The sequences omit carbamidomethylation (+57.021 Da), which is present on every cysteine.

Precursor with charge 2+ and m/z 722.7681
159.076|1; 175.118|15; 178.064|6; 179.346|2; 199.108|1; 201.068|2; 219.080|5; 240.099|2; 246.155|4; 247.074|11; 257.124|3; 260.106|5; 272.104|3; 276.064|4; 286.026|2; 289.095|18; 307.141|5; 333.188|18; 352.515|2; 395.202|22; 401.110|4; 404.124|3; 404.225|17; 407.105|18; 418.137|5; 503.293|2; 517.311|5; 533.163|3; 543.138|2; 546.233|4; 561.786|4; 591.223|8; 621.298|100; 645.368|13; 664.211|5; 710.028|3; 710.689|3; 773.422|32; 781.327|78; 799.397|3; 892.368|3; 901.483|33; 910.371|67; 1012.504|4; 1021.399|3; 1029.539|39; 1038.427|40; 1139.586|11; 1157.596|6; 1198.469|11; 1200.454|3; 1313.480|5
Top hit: MDCQECPEGYR
Estimated probability: 0.99
Explained intensity: 63% | Bonds covered: 8 of 10 | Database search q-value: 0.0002 | Protein: Filamin-A (FLNA, P21333) | Position in protein: 2474-2484 | Measured neutral mass: 1443.522 Da
Fragment ions: 175.12 (y1+), 219.08 (a2+), 247.07 (b2+), 276.06 (int DC), 289.10 (int CQ), 395.20 (y3+), 404.12 (int DCQ), 407.11 (b3+), 418.14 (int CQE), 533.16 (int DCQE), 591.22 (y9-NH3++), 621.30 (y5+), 664.21 (b5+), 781.33 (y6+), 892.37 (y7-H2O+), 910.37 (y7+), 1021.40 (y8-NH3+), 1038.43 (y8+), 1198.47 (y9+), 1313.48 (y10+)

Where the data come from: The specimen is from Homo sapiens. Conditions of this sample: material: kidney glomeruli (laser-microdissected, FFPE biopsy); clinical group: primary focal segmental glomerulosclerosis. Enzyme used for proteolysis: trypsin. Spectra from Q Exactive.